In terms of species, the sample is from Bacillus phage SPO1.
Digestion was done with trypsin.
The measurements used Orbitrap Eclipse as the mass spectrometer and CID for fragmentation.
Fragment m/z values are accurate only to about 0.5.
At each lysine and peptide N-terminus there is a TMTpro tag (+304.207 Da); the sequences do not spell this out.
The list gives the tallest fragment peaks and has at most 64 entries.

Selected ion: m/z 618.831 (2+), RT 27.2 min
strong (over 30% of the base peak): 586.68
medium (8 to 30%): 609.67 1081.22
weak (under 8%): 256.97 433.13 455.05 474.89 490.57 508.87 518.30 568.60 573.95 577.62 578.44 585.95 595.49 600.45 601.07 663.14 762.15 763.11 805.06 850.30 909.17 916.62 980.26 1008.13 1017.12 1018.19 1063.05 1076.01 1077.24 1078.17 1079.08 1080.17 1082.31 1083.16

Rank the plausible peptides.
GTTVVM(+15.99)ATH - 98%

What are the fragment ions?
609.67 parent-H2O²⁺, 663.14 b4, 762.15 b5, 763.11 b5+i, 909.17 b6, 980.26 b7, 1081.22 b8, 1082.31 b8+i

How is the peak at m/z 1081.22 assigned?
m/z 1081.22 is due to b8, that is, the first 8 residues (GTTVVMAT), charge 1+.